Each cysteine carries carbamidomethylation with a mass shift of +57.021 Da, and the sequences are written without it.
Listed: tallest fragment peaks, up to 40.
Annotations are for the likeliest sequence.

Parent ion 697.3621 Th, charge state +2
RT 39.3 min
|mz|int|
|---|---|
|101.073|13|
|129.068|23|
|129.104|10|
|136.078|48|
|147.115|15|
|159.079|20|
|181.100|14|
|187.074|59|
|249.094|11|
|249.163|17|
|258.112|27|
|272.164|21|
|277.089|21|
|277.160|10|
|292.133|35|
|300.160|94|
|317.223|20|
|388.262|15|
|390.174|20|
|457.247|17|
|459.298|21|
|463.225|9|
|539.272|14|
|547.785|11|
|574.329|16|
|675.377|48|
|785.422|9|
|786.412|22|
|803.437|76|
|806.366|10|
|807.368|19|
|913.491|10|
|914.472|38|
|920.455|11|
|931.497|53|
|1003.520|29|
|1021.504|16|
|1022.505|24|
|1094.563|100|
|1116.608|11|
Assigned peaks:
147.12 y1 +K
317.22 y3 +GL
388.26 y4 +A
459.30 y5 +A
574.33 y6 +D
675.38 y7 +T
803.44 y8 +Q
931.50 y9 +Q
1094.56 y10 +Y
547.79 y10^2+
187.07 b2 +DA
300.16 b3 +I
463.23 b4 +Y
129.10 y1-H2O
785.42 y8-H2O
786.41 y8-NH3
913.49 y9-H2O
914.47 y9-NH3
457.25 y9-H2O^2+
539.27 y10-NH3^2+
159.08 a2
272.16 a3
129.07 internal-AG
249.16 internal-IY-CO
258.11 internal-DAA
277.16 internal-IY
292.13 internal-YQ
101.07 immonium Q
136.08 immonium Y
Peptide candidates: {"DAIYQQTDAAGLK": "high, 99%"}
Calculated monoisotopic mass: 1392.6885 Da | Error: +15.2 ppm | Intensity explained: 82% | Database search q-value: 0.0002 | Protein: Tyrosine--tRNA ligase (tyrS, A0A1D2LXI2) | Location: 11-23 | Measured neutral mass: 1392.710 Da

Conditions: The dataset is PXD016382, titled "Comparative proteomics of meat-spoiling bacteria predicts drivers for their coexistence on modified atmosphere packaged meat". The sample: material: bacterial cells; medium: meat simulation medium; time: exponential growth phase. Enzymatic digestion was performed using trypsin. Spectra were recorded on Q Exactive HF-X using HCD fragmentation.